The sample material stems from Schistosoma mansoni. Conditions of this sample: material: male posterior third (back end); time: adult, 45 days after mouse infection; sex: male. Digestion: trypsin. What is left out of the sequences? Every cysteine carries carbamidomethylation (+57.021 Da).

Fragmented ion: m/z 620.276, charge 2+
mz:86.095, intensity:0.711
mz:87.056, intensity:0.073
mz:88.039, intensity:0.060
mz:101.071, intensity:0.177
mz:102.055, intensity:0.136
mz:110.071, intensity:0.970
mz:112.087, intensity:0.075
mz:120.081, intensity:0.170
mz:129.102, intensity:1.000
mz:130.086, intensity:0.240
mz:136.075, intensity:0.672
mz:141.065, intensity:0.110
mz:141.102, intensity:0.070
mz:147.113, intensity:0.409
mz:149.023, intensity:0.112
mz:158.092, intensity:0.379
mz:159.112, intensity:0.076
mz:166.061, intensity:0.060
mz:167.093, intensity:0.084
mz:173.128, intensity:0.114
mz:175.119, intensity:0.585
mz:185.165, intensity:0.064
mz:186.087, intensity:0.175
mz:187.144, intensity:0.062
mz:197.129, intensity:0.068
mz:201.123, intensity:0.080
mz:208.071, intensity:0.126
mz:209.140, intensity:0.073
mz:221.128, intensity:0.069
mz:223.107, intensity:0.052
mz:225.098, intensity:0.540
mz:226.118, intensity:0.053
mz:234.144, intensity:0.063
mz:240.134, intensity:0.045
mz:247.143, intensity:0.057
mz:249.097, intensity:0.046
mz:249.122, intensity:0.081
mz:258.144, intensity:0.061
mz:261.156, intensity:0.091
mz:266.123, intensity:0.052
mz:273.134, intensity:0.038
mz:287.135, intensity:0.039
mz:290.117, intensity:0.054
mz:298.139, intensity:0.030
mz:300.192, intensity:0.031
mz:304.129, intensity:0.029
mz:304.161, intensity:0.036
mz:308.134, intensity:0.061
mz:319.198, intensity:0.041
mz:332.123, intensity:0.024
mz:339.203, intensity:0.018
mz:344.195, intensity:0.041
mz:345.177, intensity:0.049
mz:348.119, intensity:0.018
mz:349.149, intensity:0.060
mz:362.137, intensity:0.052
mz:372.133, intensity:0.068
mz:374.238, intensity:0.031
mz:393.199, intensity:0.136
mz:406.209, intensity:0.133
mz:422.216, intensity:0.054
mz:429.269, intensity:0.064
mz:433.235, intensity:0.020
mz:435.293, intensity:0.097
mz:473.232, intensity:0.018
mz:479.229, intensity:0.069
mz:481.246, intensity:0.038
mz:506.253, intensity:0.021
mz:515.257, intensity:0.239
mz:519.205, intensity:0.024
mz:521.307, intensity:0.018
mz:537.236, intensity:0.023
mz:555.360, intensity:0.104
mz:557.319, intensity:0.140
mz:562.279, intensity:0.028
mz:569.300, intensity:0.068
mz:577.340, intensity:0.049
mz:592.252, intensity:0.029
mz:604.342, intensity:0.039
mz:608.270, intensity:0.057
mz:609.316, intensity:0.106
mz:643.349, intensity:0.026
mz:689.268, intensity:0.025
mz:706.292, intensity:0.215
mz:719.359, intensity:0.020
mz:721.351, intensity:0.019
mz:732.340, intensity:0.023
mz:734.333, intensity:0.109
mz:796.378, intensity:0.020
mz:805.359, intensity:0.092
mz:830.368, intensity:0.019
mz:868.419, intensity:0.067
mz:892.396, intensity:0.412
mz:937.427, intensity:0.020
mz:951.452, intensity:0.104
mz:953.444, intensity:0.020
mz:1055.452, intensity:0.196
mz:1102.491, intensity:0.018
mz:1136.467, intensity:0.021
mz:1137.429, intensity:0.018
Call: SHM[Oxidation]FIECTAK - 99%
Bonds covered: 7 of 9
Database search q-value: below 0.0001
Source protein: Putative collagen alpha-1(V) chain (G4V8A8)
Position in protein: 1709-1718
Precursor neutral mass: 1238.537 Da
Marked peaks:
mz,ion
86.095,imm(L/I)
102.055,imm(E)
110.071,imm(H)
120.081,imm(F)
129.102,y1-H2O
130.086,y1-NH3
147.113,y1
201.123,y2-NH3
225.098,b2
308.134,b3-CH4SO
319.198,y3
372.133,b3
479.229,y4
519.205,b4
537.236,int(M[Oxidation]FIE)
608.270,y5
721.351,y6
868.419,y7